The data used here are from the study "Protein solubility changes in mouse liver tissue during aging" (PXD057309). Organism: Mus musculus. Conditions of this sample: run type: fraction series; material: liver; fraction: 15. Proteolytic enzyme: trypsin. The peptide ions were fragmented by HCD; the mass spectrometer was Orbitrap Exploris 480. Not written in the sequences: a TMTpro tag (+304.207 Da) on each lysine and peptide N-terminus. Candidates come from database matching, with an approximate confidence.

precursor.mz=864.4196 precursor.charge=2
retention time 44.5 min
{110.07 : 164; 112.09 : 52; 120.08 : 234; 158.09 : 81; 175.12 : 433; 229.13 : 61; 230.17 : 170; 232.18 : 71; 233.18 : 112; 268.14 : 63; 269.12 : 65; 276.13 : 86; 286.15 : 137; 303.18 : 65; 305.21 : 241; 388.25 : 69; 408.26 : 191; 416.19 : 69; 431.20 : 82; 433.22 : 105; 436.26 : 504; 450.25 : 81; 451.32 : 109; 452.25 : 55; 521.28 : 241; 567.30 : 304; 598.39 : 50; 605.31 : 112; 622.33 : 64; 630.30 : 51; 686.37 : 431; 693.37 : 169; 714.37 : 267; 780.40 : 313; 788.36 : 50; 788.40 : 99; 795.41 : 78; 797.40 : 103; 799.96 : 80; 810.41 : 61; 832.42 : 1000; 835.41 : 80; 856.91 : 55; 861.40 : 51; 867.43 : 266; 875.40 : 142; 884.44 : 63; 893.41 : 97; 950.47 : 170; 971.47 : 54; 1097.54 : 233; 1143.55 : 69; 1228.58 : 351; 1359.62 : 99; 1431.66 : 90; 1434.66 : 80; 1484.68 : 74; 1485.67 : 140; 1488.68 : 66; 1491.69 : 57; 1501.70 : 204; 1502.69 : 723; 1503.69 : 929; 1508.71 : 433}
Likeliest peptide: MMFM(+15.99)SSATAFQR
Match confidence: 0.99
Could also be: none close
Modifications: oxidation on M4
Elemental formula: C68[13C]7H119N17[15N]2O21S3
Precursor mass error: +4.7 ppm
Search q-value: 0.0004
From protein: Microsomal glutathione S-transferase 1 (Mgst1, Q91VS7)
Neutral mass: 1726.825 Da
Identified fragments: immonium R-NH3 = 112.09; immonium F = 120.08; y1-NH3 = 158.09; y1 = 175.12; y2-NH3 = 286.15; y2 = 303.18; intact tag = 305.21; a1 = 408.26; y3-NH3 = 433.22; b1 = 436.26; y3 = 450.25; y4 = 521.28; b2 = 567.30; y5-NH3 = 605.31; y5 = 622.33; a3 = 686.37; y6 = 693.37; b3 = 714.37; y7 = 780.40; b4-CH4SO = 797.40; parent-CH4SO++ = 832.42; b4 = 861.40; y8 = 867.43; b5-CH4SO = 884.44; y9-CH4SO = 950.47; b6-CH4SO = 971.47; y10-CH4SO = 1097.54; b8-CH4SO = 1143.55; y11-CH4SO = 1228.58